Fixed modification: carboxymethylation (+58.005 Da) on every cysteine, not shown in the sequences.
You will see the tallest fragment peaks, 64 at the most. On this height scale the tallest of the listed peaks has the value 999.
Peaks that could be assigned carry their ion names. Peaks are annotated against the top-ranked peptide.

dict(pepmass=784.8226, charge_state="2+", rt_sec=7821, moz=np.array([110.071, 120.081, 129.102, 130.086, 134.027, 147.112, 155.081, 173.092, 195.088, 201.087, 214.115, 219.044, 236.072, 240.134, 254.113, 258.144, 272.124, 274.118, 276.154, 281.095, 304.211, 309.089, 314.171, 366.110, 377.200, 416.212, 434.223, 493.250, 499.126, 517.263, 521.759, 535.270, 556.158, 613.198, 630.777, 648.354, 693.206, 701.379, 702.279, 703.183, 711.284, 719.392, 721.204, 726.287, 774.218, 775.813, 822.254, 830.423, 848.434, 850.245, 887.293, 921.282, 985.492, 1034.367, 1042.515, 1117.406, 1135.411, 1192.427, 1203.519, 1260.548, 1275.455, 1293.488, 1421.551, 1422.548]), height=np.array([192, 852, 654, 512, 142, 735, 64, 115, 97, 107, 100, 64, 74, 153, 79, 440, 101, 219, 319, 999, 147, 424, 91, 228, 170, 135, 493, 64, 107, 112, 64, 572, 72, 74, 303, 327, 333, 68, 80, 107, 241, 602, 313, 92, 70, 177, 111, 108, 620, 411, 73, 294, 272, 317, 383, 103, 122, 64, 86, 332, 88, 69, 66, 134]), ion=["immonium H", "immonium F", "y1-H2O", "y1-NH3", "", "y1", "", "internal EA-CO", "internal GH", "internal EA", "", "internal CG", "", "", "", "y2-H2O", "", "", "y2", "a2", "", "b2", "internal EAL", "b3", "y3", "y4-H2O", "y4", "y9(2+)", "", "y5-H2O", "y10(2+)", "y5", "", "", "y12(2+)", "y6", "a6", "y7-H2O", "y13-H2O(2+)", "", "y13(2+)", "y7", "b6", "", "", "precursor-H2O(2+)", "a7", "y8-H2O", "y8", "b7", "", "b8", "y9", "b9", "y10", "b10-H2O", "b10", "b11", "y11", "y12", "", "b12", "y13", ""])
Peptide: FCGCGHEALTGTEK [0.99]
Mods: only the fixed ones; Chemical formula: C64H97N17O25S2; Calculated monoisotopic mass: 1567.6283 Da; Mass error: +1.5 ppm; Explained intensity: 87%; Bond coverage: 13 of 13; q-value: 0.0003; Neutral mass: 1567.631 Da; Peptide ends: one end was not made by the enzyme; Residues the ladder does not order: none

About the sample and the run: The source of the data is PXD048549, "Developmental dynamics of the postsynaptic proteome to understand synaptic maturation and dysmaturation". The study's record names Callithrix jacchus and Mus musculus. Sample details: health: normal; time: adult; extract: postsynaptic density fraction. Proteins were subjected to digestion with trypsin. Recorded with HCD fragmentation (instrument: Q Exactive HF-X).